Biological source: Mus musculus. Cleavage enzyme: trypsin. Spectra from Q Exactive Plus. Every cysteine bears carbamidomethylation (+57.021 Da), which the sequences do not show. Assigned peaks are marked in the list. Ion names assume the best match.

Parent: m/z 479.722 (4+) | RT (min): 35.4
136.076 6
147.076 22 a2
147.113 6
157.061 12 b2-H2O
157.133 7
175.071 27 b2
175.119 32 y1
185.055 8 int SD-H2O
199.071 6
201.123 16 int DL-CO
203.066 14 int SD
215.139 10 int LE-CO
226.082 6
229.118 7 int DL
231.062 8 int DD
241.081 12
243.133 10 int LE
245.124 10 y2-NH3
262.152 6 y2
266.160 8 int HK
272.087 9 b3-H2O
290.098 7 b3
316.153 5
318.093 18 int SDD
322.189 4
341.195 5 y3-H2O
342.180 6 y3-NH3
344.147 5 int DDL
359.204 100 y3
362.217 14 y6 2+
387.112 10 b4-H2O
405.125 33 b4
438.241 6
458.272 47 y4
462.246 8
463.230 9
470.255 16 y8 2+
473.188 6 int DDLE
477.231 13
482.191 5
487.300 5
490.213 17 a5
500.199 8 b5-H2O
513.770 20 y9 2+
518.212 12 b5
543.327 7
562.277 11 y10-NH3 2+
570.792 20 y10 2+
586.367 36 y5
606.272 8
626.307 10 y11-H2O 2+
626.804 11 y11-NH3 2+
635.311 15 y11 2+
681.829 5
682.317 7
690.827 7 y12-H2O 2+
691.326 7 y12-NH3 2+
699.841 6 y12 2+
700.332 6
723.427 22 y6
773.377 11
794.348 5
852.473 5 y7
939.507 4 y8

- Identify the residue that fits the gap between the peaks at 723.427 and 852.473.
  The gap amounts to 129.046; the matching residue is glutamate (E) at residue mass 129.043.

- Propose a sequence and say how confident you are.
  SSDDLEENSSEHKVPSR
Certainty: secure

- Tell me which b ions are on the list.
  b2, b3, b4 and b5.

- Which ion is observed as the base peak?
  The signal at m/z 359.204 corresponds to y3, namely the last 3 residues (PSR), charge 1+.

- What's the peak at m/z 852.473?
  The signal at m/z 852.473 is annotated y7: the last 7 residues (EHKVPSR), charge 1+.